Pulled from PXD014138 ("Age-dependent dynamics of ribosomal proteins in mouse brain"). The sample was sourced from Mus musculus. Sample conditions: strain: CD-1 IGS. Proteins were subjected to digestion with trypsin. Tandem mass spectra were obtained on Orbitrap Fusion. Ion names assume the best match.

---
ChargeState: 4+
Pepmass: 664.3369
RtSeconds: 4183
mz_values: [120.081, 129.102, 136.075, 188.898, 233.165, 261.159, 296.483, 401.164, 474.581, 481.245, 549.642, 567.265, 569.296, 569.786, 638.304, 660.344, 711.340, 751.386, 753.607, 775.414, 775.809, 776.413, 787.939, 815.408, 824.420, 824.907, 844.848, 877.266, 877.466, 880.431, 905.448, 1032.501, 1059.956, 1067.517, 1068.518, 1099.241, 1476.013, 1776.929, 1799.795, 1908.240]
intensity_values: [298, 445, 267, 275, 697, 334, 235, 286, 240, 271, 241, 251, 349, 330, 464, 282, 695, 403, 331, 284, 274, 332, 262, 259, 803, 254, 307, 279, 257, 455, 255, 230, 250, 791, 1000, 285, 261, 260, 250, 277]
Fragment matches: {"136.075": "imm Y", "481.245": "y8^2", "567.265": "b5", "569.296": "b10^2", "638.304": "b6", "711.340": "y6", "751.386": "b7", "815.408": "y15-NH3^2", "824.420": "y7", "880.431": "b8"}
Leading candidate: (+27.99)-NRPGNALEKEVESIGAHLNAYSTR (long shot)